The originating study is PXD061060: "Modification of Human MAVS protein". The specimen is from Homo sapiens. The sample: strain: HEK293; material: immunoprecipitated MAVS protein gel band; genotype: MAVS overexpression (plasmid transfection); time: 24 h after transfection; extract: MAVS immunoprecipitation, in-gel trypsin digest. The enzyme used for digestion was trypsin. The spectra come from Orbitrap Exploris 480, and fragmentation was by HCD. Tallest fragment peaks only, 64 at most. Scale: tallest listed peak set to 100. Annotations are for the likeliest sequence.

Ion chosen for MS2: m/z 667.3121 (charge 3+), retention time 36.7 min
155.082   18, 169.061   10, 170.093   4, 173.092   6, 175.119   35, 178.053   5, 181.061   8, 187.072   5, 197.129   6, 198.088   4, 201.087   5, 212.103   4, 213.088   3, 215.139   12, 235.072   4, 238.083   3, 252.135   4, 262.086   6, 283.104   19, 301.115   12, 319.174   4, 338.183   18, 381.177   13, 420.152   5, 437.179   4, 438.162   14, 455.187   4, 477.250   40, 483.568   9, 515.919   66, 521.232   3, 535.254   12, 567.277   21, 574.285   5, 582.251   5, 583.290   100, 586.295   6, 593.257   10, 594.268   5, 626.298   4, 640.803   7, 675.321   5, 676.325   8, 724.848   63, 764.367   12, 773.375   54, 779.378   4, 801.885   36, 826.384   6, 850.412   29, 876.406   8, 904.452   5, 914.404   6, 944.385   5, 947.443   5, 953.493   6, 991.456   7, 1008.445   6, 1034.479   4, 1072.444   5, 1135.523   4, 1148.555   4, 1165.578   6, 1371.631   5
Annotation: 175.12 -> y1 +R, 586.30 -> y5, 953.49 -> y9, 477.25 -> y9 2+, 1165.58 -> y11 +PD, 583.29 -> y11 2+, 640.80 -> y12 2+ +D, 676.33 -> y13 2+ +A, 724.85 -> y14 2+ +P, 773.38 -> y15 2+ +P, 801.89 -> y16 2+ +G, 850.41 -> y17 2+ +P, 567.28 -> y17 3+, 187.07 -> b2 +EG, 301.12 -> b3 +N, 455.19 -> b5 +PG, 1148.56 -> y11-NH3, 574.29 -> y11-H2O 2+, 764.37 -> y15-H2O 2+, 169.06 -> b2-H2O, 283.10 -> b3-H2O, 437.18 -> b5-H2O, 438.16 -> b5-NH3, 914.40 -> b10-H2O, 155.08 -> int PG, 212.10 -> int NP, 213.09 -> int DP, 252.14 -> int PGP, 381.18 -> int PPAD, 535.25 -> int PGPPAD, 593.26 -> int PPADPD
Proposed peptides:
* EGNPGPPADPDGGPRPQADR 99%
Mods: none; Elemental formula: C82H126N28O31; Calculated mass: 1998.9144 Da; Mass error: +0.0 ppm; Intensity explained: 70%; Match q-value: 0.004; Protein's organism: Homo sapiens; Neutral mass: 1998.914 Da; Stretches of unproven order: E1-G2, P10-D11, G12-R15, P16-D19